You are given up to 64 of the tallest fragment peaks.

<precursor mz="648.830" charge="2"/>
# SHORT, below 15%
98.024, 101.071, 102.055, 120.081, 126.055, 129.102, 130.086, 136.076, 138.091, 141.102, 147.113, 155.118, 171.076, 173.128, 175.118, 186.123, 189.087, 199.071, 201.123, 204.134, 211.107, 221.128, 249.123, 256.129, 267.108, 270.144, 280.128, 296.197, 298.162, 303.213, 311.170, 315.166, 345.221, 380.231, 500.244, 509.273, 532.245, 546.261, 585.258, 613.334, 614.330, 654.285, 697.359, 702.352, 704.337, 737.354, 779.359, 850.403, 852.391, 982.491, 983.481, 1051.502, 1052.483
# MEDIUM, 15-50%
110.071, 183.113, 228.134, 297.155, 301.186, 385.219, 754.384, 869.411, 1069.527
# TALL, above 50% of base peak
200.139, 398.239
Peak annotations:
mz,ion
147.113,y1+ +K
204.134,y2+ +G
301.186,y3+ +P
398.239,y4+ +P
697.359,y7+ +GNQ
754.384,y8+ +G
869.411,y9+ +D
982.491,y10+ +L
1069.527,y11+ +S
228.134,b2+ +NL
315.166,b3+ +S
129.102,y1-H2O+
130.086,y1-NH3+
186.123,y2-H2O+
380.231,y4-H2O+
509.273,y5-NH3+
737.354,y8-NH3+
852.391,y9-NH3+
211.107,b2-NH3+
297.155,b3-H2O+
200.139,a2+
173.128,int LS-CO
183.113,int LS-H2O
201.123,int LS
101.071,imm. Q
Possible peptides:
* NLSLDGGNQPPGK: 99%
Formula: C54H89N17O20
Calculated monoisotopic mass: 1295.6470 Da
Backbone bonds with an ion: 9 of 12
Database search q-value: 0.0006
Source protein: Tequila, isoform G (teq, Q9VSU2)
Peptide ends: one end was not made by the enzyme

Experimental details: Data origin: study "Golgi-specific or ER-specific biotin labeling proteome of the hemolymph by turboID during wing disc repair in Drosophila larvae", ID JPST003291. Taxonomy: Drosophila melanogaster. Larval hemolymph was collected; biotinylated proteins were captured on NeutrAvidin beads, trypsin-digested and desalted on SDB tips. Peptides ran on EASY-nLC 1200 with a C18 nano column and Q Exactive in data-dependent mode, with label-free quantification. Recorded for this sample: material: larval hemolymph; genotype: fat body Mgat2-V5-TurboID (Golgi-targeted); treatment: wing disc ablation. Protein cleavage by trypsin. MS instrument: Q Exactive | fragmentation: HCD.